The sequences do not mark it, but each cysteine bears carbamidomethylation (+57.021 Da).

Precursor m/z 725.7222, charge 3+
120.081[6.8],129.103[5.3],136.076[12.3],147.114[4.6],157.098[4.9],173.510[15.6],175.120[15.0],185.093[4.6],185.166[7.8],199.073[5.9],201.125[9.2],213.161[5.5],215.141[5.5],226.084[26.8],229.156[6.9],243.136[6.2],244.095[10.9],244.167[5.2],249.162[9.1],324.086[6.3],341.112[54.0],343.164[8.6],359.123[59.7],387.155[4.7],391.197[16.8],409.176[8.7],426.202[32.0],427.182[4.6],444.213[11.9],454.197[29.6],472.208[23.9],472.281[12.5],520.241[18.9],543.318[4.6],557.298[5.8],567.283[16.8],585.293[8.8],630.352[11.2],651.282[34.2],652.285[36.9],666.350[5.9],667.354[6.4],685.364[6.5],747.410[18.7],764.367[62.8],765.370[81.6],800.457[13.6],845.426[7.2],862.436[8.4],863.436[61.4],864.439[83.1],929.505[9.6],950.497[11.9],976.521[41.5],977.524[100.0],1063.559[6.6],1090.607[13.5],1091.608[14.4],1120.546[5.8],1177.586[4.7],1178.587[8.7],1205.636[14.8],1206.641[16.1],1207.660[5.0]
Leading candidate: PSSSGMKPFLTLEGISAPLDK
Probability correct: 0.90
Modifications: none
Monoisotopic mass: 2174.1293 Da
Precursor error: +7.1 ppm
Precursor neutral mass: 2174.145 Da
Order taken from the database: P1-S2, S3-L12, G14-I15, P18-D20
Peak labels:
120.081[6.8] = imm F,129.103[5.3] = y1-18,136.076[12.3] = ?,147.114[4.6] = y1,157.098[4.9] = a2,173.510[15.6] = ?,175.120[15.0] = ?,185.093[4.6] = b2,185.166[7.8] = ?,199.073[5.9] = ?,201.125[9.2] = ?,213.161[5.5] = ?,215.141[5.5] = ?,226.084[26.8] = ?,229.156[6.9] = ?,243.136[6.2] = ?,244.095[10.9] = ?,244.167[5.2] = ?,249.162[9.1] = ?,324.086[6.3] = ?,341.112[54.0] = ?,343.164[8.6] = ?,359.123[59.7] = ?,387.155[4.7] = ?,391.197[16.8] = ?,409.176[8.7] = ?,426.202[32.0] = ?,427.182[4.6] = ?,444.213[11.9] = ?,454.197[29.6] = ?,472.208[23.9] = ?,472.281[12.5] = y4,520.241[18.9] = ?,543.318[4.6] = y5,557.298[5.8] = ?,567.283[16.8] = ?,585.293[8.8] = ?,630.352[11.2] = y6,651.282[34.2] = ?,652.285[36.9] = ?,666.350[5.9] = ?,667.354[6.4] = ?,685.364[6.5] = ?,747.410[18.7] = ?,764.367[62.8] = ?,765.370[81.6] = ?,800.457[13.6] = y8,845.426[7.2] = ?,862.436[8.4] = ?,863.436[61.4] = ?,864.439[83.1] = ?,929.505[9.6] = y9,950.497[11.9] = ?,976.521[41.5] = ?,977.524[100.0] = ?,1063.559[6.6] = ?,1090.607[13.5] = ?,1091.608[14.4] = ?,1120.546[5.8] = ?,1177.586[4.7] = ?,1178.587[8.7] = ?,1205.636[14.8] = ?,1206.641[16.1] = ?,1207.660[5.0] = ?

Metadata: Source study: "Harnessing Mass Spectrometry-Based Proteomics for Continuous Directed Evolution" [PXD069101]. The sample was prepared from Saccharomyces cerevisiae. Recorded for this sample: method: nano C18 LC, Orbitrap Fusion DDA, label-free. Protease used: trypsin. Fragmentation was done with HCD.